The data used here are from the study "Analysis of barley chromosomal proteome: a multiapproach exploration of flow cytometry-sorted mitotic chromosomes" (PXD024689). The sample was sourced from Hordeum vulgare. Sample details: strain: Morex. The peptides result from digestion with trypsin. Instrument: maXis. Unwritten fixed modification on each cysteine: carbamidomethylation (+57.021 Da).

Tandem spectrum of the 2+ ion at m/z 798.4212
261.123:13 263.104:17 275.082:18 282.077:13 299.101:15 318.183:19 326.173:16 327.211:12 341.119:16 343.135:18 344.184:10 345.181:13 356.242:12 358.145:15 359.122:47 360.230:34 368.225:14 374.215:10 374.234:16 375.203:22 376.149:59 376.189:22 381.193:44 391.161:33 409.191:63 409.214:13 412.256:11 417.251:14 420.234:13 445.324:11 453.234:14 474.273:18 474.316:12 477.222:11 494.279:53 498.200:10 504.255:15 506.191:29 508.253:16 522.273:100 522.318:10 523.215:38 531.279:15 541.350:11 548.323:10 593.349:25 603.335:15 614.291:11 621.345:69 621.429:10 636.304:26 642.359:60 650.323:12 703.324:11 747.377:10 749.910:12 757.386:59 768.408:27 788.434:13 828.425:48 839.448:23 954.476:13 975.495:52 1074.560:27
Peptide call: GFGFIVFADPAVAER
Match confidence: firm
Other candidates: nothing close
Modifications: none
Molecular formula: C76H110N18O20
Precursor mass error: +8.4 ppm
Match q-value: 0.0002
Organism: Hordeum vulgare
Observed mass: 1594.828 Da
Order not fixed by the main ion series: G1-F4, P10-A11, A13-R15
Interpreted peaks:
* 375.203 = y3+
* 474.273 = y4+
* 642.359 = y6+
* 757.386 = y7+
* 828.425 = y8+
* 975.495 = y9+
* 1074.560 = y10+
* 409.191 = b4+
* 522.273 = b5+
* 621.345 = b6+
* 768.408 = b7+
* 839.448 = b8+
* 954.476 = b9+
* 603.335 = b6-H2O+
* 381.193 = a4+
* 494.279 = a5+
* 593.349 = a6+
* 318.183 = int GFI
* 360.230 = int FIV
* 417.251 = int GFIV